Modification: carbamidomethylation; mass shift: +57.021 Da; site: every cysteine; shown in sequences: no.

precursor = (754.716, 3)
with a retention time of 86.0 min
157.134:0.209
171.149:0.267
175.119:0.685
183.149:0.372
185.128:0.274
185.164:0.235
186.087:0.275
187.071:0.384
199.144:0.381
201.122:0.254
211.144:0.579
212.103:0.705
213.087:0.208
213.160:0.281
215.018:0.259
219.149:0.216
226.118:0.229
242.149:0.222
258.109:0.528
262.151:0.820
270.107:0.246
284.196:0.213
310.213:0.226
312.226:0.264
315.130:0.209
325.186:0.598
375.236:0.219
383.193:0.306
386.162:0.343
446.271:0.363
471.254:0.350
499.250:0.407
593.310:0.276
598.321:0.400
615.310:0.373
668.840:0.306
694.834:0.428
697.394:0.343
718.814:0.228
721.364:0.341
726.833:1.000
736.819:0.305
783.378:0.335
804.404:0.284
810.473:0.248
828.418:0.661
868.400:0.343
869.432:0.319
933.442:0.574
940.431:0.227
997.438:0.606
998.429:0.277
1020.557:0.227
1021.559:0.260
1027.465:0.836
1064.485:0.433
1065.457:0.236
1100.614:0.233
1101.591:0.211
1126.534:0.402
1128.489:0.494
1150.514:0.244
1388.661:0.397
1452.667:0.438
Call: GAGEAIVVLPNLMEM[Oxidation]QM[Oxidation]ALSR
Probability correct: 99%
Also possible: none close
Molecular formula: C95H164N26O31S3 | Calculated mass: 2261.1218 Da | From protein: Heterogeneous nuclear ribonucleoprotein, putative (Esi_0004_0283, D8LML1) | Taxon: Ectocarpus siliculosus | Observed mass: 2261.126 Da
Explained peaks:
- 175.12: y1
- 186.09: b3
- 258.11: internal-AGE
- 262.15: y2
- 284.20: internal-AIV
- 310.21: internal-VLP
- 312.23: internal-IVV
- 315.13: b4
- 325.19: internal-LPN
- 375.24: y3
- 386.16: b5
- 446.27: y4
- 471.25: a6
- 499.25: b6
- 593.31: y5
- 598.32: b7
- 694.83: y12-CH4SO 2+
- 697.39: b8
- 721.36: y6
- 726.83: y12 2+
- 783.38: y13 2+
- 804.40: y7-CH4SO
- 810.47: b9
- 868.40: y7
- 933.44: y8-CH4SO
- 997.44: y8
- 1021.56: b11
- 1064.49: y9-CH4SO
- 1128.49: y9
- 1388.66: y12-CH4SO
- 1452.67: y12

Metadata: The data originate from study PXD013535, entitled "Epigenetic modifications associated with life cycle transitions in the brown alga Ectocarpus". The sample was taken from Ectocarpus siliculosus. The sample: strain: Ec32; material: histones from isolated nuclei; extract: acid-extracted histones, SDS-PAGE gel band, protease digest. Proteins were cut into peptides with trypsin. Setup: Q Exactive HF-X, HCD.